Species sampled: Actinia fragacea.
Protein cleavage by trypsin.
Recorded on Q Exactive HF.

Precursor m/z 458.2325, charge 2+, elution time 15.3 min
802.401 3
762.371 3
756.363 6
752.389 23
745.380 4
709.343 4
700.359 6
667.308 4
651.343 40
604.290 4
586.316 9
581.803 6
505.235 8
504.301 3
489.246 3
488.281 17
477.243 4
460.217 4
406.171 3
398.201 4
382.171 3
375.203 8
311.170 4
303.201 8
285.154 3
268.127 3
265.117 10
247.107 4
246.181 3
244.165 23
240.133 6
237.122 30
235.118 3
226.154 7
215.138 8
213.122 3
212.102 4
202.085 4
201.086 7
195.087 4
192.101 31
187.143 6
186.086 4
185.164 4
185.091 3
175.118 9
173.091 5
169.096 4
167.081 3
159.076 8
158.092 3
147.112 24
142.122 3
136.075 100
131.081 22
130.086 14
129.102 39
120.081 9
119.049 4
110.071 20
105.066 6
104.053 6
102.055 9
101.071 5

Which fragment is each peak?
147.11 y1 +K; 246.18 y2 +V; 303.20 y3 +G; 488.28 y5 +GQ; 651.34 y6 +Y; 752.39 y7 +T; 265.12 b2 +YT; 129.10 y1-H2O; 130.09 y1-NH3; 247.11 b2-H2O; 237.12 a2; 158.09 int GQ-CO; 186.09 int GQ; 285.15 int QGV; 406.17 int YGQG; 101.07 Q immonium; 136.08 Y immonium

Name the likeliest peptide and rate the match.
1. YTYGQGVK | 0.99

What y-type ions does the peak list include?
y1, y2, y3, y5, y6 and y7.